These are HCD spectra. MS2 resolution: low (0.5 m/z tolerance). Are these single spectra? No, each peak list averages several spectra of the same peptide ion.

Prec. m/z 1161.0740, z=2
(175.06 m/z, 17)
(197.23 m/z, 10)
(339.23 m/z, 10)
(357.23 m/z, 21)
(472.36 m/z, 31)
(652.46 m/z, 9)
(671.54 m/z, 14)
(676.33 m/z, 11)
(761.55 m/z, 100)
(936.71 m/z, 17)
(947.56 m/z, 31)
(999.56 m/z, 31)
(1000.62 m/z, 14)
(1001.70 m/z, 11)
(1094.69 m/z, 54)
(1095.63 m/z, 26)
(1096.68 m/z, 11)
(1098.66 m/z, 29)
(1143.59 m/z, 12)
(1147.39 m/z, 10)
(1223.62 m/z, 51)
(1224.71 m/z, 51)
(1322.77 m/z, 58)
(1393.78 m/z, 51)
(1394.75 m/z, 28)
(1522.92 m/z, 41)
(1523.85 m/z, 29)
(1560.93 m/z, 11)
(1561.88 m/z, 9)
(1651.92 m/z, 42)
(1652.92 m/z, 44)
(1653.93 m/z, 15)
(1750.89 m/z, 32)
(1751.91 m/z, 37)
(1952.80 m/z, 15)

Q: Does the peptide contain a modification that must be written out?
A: Negative.

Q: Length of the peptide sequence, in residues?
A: 21 amino acid residues.

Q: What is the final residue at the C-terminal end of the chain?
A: It is arginine (R).

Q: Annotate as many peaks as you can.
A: [(175.06, "y1"), (761.55, "y7"), (947.56, "y9"), (1094.69, "y10"), (1223.62, "y11"), (1322.77, "y12"), (1393.78, "y13"), (1522.92, "y14"), (1651.92, "y15"), (1750.89, "y16"), (357.23, "b3"), (472.36, "b4"), (999.56, "b9"), (1098.66, "b10"), (1560.93, "b14"), (339.23, "b3-H2O"), (652.46, "b6-H2O"), (1000.62, "b9 isotope"), (1095.63, "y10 isotope"), (1394.75, "y13 isotope"), (1523.85, "y14 isotope"), (1561.88, "b14 isotope"), (1652.92, "y15 isotope"), (1751.91, "y16 isotope")]

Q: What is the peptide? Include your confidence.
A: KIDDVVEEAVEFADASPHPPR (confident)